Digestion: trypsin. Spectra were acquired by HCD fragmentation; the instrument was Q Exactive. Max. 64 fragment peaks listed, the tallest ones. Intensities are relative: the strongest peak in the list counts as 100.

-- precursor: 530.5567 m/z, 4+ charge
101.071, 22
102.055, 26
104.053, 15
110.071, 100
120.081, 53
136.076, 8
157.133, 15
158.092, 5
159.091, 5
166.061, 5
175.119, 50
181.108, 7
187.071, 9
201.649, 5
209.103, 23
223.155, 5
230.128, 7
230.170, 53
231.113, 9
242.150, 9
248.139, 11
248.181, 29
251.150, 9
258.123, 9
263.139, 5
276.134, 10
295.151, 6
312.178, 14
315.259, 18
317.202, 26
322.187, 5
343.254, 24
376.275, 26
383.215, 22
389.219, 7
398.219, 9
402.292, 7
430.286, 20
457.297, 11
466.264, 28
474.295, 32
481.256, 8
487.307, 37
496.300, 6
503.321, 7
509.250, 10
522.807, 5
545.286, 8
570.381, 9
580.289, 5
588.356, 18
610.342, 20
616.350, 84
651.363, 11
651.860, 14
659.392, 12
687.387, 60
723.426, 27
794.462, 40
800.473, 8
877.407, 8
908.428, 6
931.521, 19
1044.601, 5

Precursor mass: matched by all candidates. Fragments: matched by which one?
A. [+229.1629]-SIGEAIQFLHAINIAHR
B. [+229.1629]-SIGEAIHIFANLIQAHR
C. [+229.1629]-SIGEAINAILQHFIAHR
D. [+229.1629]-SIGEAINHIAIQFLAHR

Option A, [+229.1629]-SIGEAIQFLHAINIAHR. Matched b and y ions by option: 17 for A, 9 for B, 11 for C and 11 for D.

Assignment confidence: very high, 99%
Fragment annotation:
mz,ion
101.07,imm Q
102.06,imm E
110.07,imm H
120.08,imm F
158.09,y1-NH3+
175.12,y1+
181.11,int HA-CO
187.07,int GE
209.10,int HA
223.16,int LH-CO
230.17,cleaved tag
242.15,int IQ
248.14,int QF-CO
251.15,int LH
276.13,int QF
295.15,y2-NH3+
312.18,y2+
317.20,b1+
322.19,int LHA
383.22,y3+
389.22,y7-NH3++
398.22,int FLH
402.29,a2+
430.29,b2+
466.26,y8++
487.31,b3+
496.30,y4+
522.81,y9++
588.36,a4+
610.34,y5+
616.35,b4+
651.86,y11-NH3++
659.39,a5+
687.39,b5+
723.43,y6+
794.46,y7+
800.47,b6+
931.52,y8+
1044.60,y9+